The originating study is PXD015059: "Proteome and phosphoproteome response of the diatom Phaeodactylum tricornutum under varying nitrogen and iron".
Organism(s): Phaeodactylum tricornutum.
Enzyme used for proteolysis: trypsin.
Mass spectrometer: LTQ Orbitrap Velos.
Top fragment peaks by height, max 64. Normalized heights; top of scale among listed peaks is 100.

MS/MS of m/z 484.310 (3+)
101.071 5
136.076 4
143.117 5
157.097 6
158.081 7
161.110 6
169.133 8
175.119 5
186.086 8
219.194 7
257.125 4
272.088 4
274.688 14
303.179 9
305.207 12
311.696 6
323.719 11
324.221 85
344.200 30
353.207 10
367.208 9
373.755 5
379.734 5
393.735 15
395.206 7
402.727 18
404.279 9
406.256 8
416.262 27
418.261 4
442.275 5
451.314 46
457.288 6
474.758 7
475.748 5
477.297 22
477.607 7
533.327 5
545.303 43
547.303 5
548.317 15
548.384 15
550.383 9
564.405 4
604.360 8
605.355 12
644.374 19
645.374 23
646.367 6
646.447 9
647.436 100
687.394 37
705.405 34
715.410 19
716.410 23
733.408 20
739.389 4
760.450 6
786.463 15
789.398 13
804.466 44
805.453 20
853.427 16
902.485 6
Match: (itraq8)-VEATVPVK(itraq8) (confident, 99%)
PTMs: an iTRAQ 8-plex tag on the N-terminus and an iTRAQ 8-plex tag on K8
Formula: C52[13C]14H115N15[15N]2O18
Cleavages seen: 6 of 7
Organism: Phaeodactylum tricornutum
Measured neutral mass: 1449.908 Da
Order not fixed by the main ion series: E2-A3
Fragment assignments: y3^2+ (324.221) | y4^2+ (373.755) | b1 (404.279) | y1 (451.314) | y2 (550.383) | b3 (604.360) | y3 (647.436) | b4-H2O (687.394) | b4 (705.405) | b5-H2O (786.463) | b5 (804.466)